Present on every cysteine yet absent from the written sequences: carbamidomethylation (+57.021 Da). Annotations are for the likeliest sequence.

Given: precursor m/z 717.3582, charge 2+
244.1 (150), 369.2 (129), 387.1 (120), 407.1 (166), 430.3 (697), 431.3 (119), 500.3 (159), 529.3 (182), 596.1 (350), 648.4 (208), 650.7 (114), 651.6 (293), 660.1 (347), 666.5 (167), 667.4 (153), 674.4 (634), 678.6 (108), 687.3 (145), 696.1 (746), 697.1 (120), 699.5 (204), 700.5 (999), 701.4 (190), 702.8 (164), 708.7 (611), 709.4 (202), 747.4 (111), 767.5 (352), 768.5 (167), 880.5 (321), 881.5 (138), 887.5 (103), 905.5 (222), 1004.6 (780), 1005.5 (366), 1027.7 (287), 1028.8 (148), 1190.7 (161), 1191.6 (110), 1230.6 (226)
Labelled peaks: 244.1: b2, 407.1: b3, 430.3: y4, 431.3: y4 13C, 529.3: y5, 596.1: y10++, 648.4: y6-H2O, 660.1: y11++, 666.5: y6, 708.7: p-H2O++, 767.5: y7, 880.5: y8, 881.5: y8 13C, 887.5: b7-H2O, 905.5: b7, 1004.6: b8, 1005.5: b8 13C, 1027.7: y9, 1028.8: y9 13C, 1190.7: y10, 1191.6: y10 13C, 1230.6: b10
Shortlist:
- DQYFLTHVPEGK - 99%
Modified residues: none
Molecular formula: C66H96N16O20
Theoretical neutral mass: 1432.6987 Da
Mass error: +2.2 ppm
Share of listed intensity explained: 57%
Cleavages seen: 9 of 11
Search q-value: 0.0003
Protein match: ATP-dependent zinc metalloprotease FtsH (ftsH, P37476)
Protein positions: 73-84
Order not shown by the fragments: P9-E10, G11-K12

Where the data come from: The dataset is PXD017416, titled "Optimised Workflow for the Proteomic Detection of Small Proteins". The origin of the sample is Bacillus subtilis subsp. subtilis str. 168. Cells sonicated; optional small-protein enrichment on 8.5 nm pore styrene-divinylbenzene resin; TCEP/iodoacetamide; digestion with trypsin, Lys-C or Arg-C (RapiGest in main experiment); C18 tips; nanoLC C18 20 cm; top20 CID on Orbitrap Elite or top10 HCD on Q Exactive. Recorded for this sample: strain: 168 trp+; material: cells; extract: Lys-C digest; method: LTQ Orbitrap Elite, CID. The protease used was trypsin. The method of fragmentation was CID. Expect fragment mass errors of up to 0.5 m/z.